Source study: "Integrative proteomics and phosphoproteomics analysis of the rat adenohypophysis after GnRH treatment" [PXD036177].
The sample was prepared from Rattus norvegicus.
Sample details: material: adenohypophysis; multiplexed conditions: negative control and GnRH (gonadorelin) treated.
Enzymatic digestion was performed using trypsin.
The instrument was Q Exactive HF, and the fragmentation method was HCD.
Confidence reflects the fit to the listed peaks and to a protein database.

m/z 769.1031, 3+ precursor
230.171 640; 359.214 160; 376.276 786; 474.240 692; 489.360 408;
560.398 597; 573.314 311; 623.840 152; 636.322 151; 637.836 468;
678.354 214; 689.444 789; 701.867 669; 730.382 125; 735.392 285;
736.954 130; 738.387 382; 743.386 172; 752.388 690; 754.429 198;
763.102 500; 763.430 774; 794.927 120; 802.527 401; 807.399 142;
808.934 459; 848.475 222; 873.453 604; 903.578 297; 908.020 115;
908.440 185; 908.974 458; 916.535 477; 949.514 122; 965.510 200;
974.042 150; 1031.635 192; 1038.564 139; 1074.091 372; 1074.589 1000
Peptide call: [+229.1629]-EDQK[+229.1629]GEEQTIEALK[+229.1629]
Assignment confidence: 0.99
Modifications: a TMT 6/10/11-plex tag on the N-terminus, a TMT 6/10/11-plex tag on K4 and a TMT 6/10/11-plex tag on K14
Molecular formula: C91[13C]12H172N21[15N]3O34
Monoisotopic mass: 2304.2781 Da
Precursor error: +4.0 ppm
Share of listed intensity explained: 74%
Cleavages seen: 10 of 13
Protein match: Microtubule-associated protein (Map2, A0A8I6GHK9)
Location: 643-656
Protein's organism: Rattus norvegicus
Order taken from the database: Q3-E6
Fragment ions:
- 230.171: tag ion
- 359.214: b1+
- 376.276: y1+
- 474.240: b2+
- 489.360: y2+
- 560.398: y3+
- 573.314: b6++
- 637.836: b7++
- 689.444: y4+
- 701.867: b8++
- 743.386: b9-H2O++
- 752.388: b9++
- 763.102: parent-H2O+++
- 763.430: parent-NH3+++
- 802.527: y5+
- 808.934: b10++
- 873.453: b11++
- 903.578: y6+
- 908.020: y12-NH3++
- 908.974: b12++
- 916.535: y12++
- 965.510: b13++
- 974.042: y13++
- 1031.635: y7+